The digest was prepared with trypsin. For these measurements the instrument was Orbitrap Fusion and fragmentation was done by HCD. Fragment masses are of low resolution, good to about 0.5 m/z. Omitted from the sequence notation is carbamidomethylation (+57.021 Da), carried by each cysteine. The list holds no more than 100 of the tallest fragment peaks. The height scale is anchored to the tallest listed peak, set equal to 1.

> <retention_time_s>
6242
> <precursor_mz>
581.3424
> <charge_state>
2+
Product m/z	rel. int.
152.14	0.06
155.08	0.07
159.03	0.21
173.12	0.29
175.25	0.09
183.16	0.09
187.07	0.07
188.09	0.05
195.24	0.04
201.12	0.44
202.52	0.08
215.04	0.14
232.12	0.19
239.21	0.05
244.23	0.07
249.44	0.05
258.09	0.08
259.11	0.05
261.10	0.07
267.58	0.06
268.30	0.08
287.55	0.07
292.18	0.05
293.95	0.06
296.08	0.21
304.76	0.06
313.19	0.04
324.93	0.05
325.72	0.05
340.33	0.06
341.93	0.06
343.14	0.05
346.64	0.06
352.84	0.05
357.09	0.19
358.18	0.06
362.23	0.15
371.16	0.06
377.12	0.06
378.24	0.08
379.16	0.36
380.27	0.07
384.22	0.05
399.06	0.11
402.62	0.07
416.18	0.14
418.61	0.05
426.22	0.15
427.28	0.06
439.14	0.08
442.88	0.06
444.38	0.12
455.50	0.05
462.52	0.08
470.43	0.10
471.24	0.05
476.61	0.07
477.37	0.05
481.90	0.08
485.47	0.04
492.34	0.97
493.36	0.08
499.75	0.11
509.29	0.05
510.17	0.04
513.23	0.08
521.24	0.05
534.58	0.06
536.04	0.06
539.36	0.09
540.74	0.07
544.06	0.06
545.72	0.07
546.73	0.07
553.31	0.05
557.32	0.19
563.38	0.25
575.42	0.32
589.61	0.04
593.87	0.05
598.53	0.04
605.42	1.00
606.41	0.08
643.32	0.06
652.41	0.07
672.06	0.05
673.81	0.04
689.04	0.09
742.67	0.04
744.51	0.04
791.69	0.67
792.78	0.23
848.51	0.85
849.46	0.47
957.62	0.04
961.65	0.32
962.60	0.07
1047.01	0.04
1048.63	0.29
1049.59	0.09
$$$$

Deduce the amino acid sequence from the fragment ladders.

The precursor sits at m/z 581.3424 with charge 2+, so the neutral mass is 1160.670 Da.

y series, read from the C-terminus, starting from water plus a proton (19.018):
y1 175.25: +156.23 = R
y2 232.12: +56.87 = G
y3 379.16: +147.04 = F
y4 492.34: +113.18 = L/I
y5 605.42: +113.08 = L/I
y6 791.69: +186.27 = W
y7 848.51: +56.82 = G
y8 961.65: +113.14 = L/I
y9 1048.63: +86.98 = S
The gap from the last y ion to the whole peptide (MH+) is 113.05, which corresponds to L/I

b-ion series, N-terminus onward, starting at 1.007 (a proton):
b2 201.12: +200.11 = a gap (could be A + E, or L/I + S, or T + V, in either order)
b? 557.32: +356.20 = a stretch of undetermined residues

Matched to LSLGWLLFGR, 1160.671 Da calc. Note that the steps do not separate L from I.

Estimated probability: 0.99
Labelled peaks:
y5 605.42
y4 492.34
y7 848.51
y6 791.69
y7 M+1 849.46
b2 201.12
y3 379.16
y8 961.65
y9 1048.63
a2 173.12
y6 M+1 792.78
imm. W 159.03
b3-H2O 296.08
b5 557.32
y2 232.12
y3-NH3 362.23
b5-H2O 539.36
y9 M+1 1049.59
b2-H2O 183.16
y1 175.25
y4 M+1 493.36
y5 M+1 606.41
y3 M+1 380.27
y8 M+1 962.60
b6-H2O 652.41